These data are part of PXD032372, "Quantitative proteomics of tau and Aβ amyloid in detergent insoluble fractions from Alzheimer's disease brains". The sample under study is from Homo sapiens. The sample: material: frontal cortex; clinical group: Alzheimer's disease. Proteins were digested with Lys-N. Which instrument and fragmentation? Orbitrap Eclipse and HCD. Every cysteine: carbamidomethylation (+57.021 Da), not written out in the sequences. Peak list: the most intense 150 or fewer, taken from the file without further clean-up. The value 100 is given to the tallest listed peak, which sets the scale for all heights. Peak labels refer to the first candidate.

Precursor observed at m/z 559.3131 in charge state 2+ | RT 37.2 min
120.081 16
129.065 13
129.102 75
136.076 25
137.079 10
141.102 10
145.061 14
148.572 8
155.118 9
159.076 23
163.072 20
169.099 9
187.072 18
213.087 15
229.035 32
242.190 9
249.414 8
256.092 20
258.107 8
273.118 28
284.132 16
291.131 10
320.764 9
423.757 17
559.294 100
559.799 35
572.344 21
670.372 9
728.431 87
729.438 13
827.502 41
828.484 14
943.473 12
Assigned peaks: y(2)-H2O 145.061, y(2) 163.072, b(2) 242.190, y(3)-H2O 273.118, y(3) 291.131, b(6) 572.344, b(8) 728.431, b(8) iso1 729.438, b(9) 827.502
Suggested sequence: KLTAASVGVQGS
Match confidence: very likely
PTMs: none
Formula: C47H84N14O17
Calculated monoisotopic mass: 1116.6139 Da
Explained intensity: 32%
Bonds covered: 5 of 11
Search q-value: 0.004
Protein match: Superoxide dismutase [Mn], mitochondrial (SOD2, P04179)
Position in protein: 134-145
Organism: Homo sapiens
Precursor neutral mass: 1116.612 Da
Order taken from the database: K1-L2, T3-S6, V7-G8, G11-S12